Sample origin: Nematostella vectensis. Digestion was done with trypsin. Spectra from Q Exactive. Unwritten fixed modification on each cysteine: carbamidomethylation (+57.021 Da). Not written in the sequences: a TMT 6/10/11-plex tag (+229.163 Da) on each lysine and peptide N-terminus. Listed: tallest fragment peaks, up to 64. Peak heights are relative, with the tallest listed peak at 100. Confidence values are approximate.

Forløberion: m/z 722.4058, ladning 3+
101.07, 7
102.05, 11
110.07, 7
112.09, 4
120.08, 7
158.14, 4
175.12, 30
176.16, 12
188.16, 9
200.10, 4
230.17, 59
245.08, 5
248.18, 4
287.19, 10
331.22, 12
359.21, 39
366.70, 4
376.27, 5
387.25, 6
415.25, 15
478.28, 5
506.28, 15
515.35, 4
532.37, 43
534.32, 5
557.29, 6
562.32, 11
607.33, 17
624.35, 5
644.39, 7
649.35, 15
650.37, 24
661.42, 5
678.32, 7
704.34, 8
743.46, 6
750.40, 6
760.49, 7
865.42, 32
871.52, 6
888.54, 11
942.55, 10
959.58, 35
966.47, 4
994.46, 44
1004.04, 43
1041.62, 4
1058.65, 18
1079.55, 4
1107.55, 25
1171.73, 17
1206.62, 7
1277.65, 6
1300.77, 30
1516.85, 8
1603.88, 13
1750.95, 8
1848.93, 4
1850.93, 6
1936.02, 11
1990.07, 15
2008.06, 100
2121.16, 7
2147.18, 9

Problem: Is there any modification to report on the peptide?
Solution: Nope.

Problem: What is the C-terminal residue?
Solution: Arginine, R.

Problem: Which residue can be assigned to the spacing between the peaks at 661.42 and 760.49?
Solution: Subtraction gives 99.07, which matches the residue mass of valine (V) (99.07).

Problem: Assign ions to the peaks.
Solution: y1 (175.12); y2 (532.37); y3 (661.42); y3^2 (331.22); y4 (760.49); y5 (888.54); y6 (959.58); y7 (1058.65); y8 (1171.73); y9 (1300.77); y11 (1516.85); y12 (1603.88); y13 (1750.95); b1 (287.19); b2 (415.25); b3 (562.32); b4 (649.35); b5 (750.40); b6 (865.42); b7 (994.46); b8 (1107.55); b9 (1206.62); b10 (1277.65); y2-NH3 (515.35); y3-NH3 (644.39); y4-NH3 (743.46); y5-NH3 (871.52); y6-NH3 (942.55); y7-NH3 (1041.62); a2 (387.25); a3 (534.32); a7 (966.47); a8 (1079.55); int(AQ) (200.10); int(DE) (245.08); imm(Q) (101.07); imm(E) (102.05); imm(R-NH3) (112.09); imm(F) (120.08); tag ion (230.17)

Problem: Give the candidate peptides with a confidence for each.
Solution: GQFSTDELVAQVEKR
Estimated probability: 99%

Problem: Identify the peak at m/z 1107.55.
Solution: Ion b8 is the peak at m/z 1107.55: the first 8 residues (GQFSTDEL), charge 1+.

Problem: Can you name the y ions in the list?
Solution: y1, y2, y3, y4, y5, y6, y7, y8, y9, y11, y12 and y13.

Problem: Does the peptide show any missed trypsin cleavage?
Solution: 1 in total, after K14.

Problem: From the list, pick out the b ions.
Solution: b1, b2, b3, b4, b5, b6, b7, b8, b9 and b10.